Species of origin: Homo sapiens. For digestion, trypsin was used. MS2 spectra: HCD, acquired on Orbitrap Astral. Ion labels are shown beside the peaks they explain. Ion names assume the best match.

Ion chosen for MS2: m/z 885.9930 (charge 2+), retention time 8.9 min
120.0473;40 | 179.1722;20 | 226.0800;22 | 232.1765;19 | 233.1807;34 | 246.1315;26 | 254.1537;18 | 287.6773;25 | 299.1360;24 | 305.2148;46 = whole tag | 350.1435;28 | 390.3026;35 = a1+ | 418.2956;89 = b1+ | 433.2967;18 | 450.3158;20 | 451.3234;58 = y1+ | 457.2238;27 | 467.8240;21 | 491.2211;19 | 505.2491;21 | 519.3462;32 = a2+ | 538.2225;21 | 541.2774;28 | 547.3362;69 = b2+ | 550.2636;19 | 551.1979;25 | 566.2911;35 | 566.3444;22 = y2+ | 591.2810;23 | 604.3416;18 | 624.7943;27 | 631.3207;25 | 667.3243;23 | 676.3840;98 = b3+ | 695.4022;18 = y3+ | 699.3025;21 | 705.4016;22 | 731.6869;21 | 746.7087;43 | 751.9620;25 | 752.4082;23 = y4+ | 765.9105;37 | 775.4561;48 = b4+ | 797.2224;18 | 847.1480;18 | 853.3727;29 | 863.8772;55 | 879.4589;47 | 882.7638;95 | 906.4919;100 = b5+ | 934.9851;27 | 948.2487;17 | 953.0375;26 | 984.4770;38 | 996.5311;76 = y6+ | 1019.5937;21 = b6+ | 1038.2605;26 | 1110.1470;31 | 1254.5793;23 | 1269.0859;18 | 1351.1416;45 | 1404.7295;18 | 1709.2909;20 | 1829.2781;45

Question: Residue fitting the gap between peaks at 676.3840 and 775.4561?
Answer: The interval measures 99.0721 and matches valine (V), residue mass 99.0684.

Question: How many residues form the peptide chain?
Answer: The peptide is 10 residues long.

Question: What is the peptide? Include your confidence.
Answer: (tmtpro)-IEEVMIGEDK(tmtpro) (prob. 0.99)

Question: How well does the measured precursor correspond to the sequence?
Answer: The theoretical value, m/z 885.9938, yields a relative error of -0.9 ppm.

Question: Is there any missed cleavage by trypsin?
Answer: Count: 0.

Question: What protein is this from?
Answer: T-complex protein 1 subunit beta (CCT2, P78371), residues 349 to 358.